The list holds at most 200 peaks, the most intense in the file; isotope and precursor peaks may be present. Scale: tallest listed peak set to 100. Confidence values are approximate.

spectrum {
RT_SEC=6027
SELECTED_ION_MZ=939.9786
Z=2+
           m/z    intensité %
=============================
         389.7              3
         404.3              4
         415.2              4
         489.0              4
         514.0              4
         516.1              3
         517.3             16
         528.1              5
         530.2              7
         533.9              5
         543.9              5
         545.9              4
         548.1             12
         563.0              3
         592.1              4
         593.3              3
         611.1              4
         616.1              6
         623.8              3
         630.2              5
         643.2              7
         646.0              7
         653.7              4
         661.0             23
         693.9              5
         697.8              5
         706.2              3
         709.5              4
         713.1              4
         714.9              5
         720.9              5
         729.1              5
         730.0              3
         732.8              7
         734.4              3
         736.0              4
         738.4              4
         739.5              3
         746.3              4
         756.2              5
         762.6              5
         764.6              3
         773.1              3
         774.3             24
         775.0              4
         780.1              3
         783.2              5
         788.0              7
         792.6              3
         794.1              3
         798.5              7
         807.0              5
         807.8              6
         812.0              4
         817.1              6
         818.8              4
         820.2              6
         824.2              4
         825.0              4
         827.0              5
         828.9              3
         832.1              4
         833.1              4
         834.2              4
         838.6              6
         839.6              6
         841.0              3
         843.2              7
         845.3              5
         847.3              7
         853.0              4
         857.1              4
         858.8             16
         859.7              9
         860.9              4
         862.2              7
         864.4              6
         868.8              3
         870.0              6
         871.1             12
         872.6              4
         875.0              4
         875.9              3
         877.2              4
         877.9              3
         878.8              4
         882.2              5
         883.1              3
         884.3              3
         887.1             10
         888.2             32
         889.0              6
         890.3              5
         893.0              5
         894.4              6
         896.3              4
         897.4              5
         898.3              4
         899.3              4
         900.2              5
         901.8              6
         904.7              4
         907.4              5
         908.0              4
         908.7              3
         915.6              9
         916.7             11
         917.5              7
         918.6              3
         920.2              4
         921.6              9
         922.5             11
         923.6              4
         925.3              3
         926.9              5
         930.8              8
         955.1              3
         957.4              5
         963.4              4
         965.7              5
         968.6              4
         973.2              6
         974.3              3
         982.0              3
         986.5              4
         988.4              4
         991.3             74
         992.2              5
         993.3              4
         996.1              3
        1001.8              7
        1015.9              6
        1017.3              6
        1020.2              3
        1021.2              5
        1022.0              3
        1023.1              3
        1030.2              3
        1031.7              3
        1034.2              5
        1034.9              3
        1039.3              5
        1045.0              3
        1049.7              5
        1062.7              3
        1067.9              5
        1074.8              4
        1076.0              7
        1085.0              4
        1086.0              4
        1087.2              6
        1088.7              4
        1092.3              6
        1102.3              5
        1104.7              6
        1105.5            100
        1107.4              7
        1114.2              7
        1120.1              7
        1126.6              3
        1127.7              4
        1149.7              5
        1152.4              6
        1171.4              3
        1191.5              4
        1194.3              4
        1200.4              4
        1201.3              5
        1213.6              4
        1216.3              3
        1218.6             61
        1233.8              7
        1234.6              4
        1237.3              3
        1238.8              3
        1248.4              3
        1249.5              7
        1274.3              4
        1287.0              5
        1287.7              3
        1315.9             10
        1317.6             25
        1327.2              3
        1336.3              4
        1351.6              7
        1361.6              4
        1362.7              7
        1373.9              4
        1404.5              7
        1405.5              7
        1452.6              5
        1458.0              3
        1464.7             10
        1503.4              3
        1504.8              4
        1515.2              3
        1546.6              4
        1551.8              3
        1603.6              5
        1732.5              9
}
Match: IDGQ[Deamidated]FVINPTFEQLEK
Certainty: high, 95%
Formula: C86H131N19O28
Monoisotopic mass: 1877.9411 Da
Mass error: +0.8 ppm
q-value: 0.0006
Precursor neutral mass: 1877.943 Da
Order not shown by the fragments: I1-Q4, T10-E12, Q13-E15
Labelled peaks: b4 (415.2), y4 (517.3), b6-18 (643.2), b6 (661.0), b7 (774.3), b8-17 (871.1), b8 (888.2), b8 isotope (889.0), y7 (894.4), prec-18^2 (930.8), y8 (991.3), y8 isotope (992.2), y9 (1105.5), y10 (1218.6), y11 (1317.6), b12 (1362.7), y12 (1464.7), b15 (1732.5)

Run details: Peptides were produced with trypsin as the protease. Instrument and fragmentation method: Orbitrap Fusion Lumos, CID. MS2 resolution: low (0.5 m/z tolerance).